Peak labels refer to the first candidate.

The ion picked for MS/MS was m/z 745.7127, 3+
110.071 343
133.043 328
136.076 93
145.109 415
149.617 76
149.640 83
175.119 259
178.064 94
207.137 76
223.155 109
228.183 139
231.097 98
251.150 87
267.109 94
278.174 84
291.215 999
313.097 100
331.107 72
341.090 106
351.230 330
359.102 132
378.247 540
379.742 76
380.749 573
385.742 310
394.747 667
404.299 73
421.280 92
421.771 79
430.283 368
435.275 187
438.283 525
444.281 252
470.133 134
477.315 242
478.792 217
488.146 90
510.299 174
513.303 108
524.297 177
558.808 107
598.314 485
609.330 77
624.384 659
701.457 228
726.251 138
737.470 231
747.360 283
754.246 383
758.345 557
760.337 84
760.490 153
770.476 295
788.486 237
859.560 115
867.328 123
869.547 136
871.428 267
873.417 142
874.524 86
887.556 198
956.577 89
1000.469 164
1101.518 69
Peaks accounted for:
m/z 291.22: y1
m/z 438.28: y2
m/z 598.31: y3
m/z 758.35: y4
m/z 871.43: y5
m/z 1000.47: y6
m/z 1101.52: y7
m/z 701.46: b4
m/z 351.23: b4²⁺
m/z 788.49: b5
m/z 394.75: b5²⁺
m/z 887.56: b6
m/z 444.28: b6²⁺
m/z 524.30: b7²⁺
m/z 770.48: b5-H2O
m/z 385.74: b5-H2O²⁺
m/z 869.55: b6-H2O
m/z 435.28: b6-H2O²⁺
m/z 558.81: b8-H2O²⁺
m/z 609.33: b9-H2O²⁺
m/z 760.49: a5
m/z 859.56: a6
m/z 231.10: internal TE
m/z 133.04: imm C(cam)
m/z 145.11: intact tag
Candidate sequences: {"(itraq4)-LK(itraq4)GNSVC(cam)STELC(cam)C(cam)FK(itraq4)": "confident"}
Modified residues: an iTRAQ 4-plex tag on the N-terminus, an iTRAQ 4-plex tag on K2, carbamidomethylation on C7, carbamidomethylation on C12, carbamidomethylation on C13 and an iTRAQ 4-plex tag on K15 | Matched intensity: 52% | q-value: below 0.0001 | From protein: Disintegrin and metalloproteinase domain-containing protein 1b (Adam1b, Q8R534) | Protein's organism: Mus musculus | Measured neutral mass: 2234.116 Da | Order not fixed by the main ion series: L1-N4

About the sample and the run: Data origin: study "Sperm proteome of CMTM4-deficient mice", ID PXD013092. The biological material was derived from Mus musculus. Peptides were generated by digestion with trypsin. Spectrometer: Q Exactive.